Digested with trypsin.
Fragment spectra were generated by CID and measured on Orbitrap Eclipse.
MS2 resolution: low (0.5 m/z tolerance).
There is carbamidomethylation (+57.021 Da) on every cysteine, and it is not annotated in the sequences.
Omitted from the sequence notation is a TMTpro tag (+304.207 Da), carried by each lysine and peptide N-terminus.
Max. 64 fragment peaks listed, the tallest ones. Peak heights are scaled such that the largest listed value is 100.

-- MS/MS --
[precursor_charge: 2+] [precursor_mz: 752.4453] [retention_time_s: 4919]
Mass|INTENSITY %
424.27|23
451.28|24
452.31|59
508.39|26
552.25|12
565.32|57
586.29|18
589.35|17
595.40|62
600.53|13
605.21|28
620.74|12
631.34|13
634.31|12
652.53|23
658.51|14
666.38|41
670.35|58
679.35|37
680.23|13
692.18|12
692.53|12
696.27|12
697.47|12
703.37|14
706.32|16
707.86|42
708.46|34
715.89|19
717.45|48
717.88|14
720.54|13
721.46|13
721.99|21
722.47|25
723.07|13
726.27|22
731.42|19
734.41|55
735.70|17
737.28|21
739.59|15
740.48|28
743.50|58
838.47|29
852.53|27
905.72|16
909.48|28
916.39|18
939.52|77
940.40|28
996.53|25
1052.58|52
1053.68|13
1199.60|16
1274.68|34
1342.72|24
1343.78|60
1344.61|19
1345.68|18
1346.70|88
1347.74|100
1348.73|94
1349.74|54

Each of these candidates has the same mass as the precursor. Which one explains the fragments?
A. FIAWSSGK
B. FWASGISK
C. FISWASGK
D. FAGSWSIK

Option C, FISWASGK.

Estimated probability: 99%
Interpreted peaks: 451.28 -> y1 +K, 508.39 -> y2 +G, 595.40 -> y3 +S, 666.38 -> y4 +A, 852.53 -> y5 +W, 939.52 -> y6 +S, 1052.58 -> y7 +I, 452.31 -> b1 +F, 565.32 -> b2 +I, 652.53 -> b3 +S, 838.47 -> b4 +W, 909.48 -> b5 +A, 996.53 -> b6 +S, 634.31 -> b3-H2O, 424.27 -> a1, 743.50 -> prec-H2O²⁺, 940.40 -> y6 M+1, 1053.68 -> y7 M+1